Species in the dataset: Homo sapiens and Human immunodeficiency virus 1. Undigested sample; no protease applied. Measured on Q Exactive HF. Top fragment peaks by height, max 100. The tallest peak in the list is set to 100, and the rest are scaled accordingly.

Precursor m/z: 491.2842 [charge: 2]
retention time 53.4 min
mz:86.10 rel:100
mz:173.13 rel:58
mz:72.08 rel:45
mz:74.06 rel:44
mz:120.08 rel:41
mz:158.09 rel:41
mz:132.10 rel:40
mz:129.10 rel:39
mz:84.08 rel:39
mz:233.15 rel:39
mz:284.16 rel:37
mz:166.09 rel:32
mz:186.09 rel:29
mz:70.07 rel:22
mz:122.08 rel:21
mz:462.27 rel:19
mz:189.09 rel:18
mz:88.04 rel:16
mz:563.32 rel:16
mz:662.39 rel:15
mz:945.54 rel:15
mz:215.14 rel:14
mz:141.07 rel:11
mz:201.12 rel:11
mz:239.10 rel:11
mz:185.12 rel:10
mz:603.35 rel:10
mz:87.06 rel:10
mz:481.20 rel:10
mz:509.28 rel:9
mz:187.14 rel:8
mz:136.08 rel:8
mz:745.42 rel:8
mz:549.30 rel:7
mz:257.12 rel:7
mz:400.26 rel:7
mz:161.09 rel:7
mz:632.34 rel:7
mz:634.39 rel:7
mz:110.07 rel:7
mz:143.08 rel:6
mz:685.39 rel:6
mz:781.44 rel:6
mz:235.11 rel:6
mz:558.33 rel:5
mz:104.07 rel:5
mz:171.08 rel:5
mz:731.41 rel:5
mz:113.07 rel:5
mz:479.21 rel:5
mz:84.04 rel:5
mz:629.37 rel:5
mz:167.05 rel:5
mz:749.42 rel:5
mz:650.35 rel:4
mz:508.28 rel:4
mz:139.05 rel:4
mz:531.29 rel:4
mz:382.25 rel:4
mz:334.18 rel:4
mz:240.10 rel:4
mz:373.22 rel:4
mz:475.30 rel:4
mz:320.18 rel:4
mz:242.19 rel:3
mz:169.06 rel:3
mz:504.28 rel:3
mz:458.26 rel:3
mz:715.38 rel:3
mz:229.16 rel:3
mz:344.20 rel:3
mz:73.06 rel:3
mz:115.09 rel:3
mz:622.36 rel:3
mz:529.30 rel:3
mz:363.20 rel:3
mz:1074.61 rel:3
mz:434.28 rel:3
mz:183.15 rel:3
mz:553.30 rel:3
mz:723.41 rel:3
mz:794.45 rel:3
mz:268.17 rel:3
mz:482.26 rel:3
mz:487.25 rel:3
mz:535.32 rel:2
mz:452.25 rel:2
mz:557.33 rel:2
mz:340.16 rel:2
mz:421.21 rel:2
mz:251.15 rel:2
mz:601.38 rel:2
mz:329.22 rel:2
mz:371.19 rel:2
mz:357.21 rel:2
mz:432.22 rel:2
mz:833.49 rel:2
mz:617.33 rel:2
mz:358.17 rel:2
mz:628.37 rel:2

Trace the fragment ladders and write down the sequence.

For precursor m/z 491.2842 and charge 2+: neutral mass 980.554 Da.

Series: y; read from: C-terminus; start: water plus a proton (19.018):
y1 132.10: +113.08 = L/I
y2 233.15: +101.05 = T
y3 320.18: +87.03 = S
y 781.44: +461.26 = a gap, not read here
From the final y ion to the full peptide (MH+): 200.12 = a gap that could be L/I + S, or T + V

b series, read from the N-terminus, starting from a proton (1.007):
b2 201.12: +200.11 = a gap that could be L/I + S, or T + V
b3 329.22: +128.10 = K
b4 400.26: +71.04 = A
b5 563.32: +163.06 = Y
b6 662.39: +99.07 = V
b7 749.42: +87.03 = S
From the last b ion to the whole peptide (MH+, less water): 214.13 = a gap that could be L/I + T

These steps get as far as <gap 200.11>KAYVSTL, leaving the gaps open. L stands for leucine or isoleucine, which have the same mass.

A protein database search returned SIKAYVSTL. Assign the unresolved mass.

SI accounts for the 200.11 gap (calc. 200.116).
The peptide's calculated mass is 980.554 Da.

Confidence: high
Annotated peaks:
  72.08 imm V
  74.06 imm T
  84.08 imm K-NH3
  86.10 imm L/I
  132.10 y1
  136.08 imm Y
  173.13 a2
  201.12 b2
  215.14 y2-H2O
  233.15 y2
  320.18 y3
  329.22 b3
  334.18 internal AYV
  363.20 internal KAY
  382.25 b4-H2O
  400.26 b4
  421.21 internal AYVS
  462.27 internal KAYV
  535.32 a5
  563.32 b5
  634.39 a6
  662.39 b6
  731.41 b7-H2O
  749.42 b7
  781.44 y7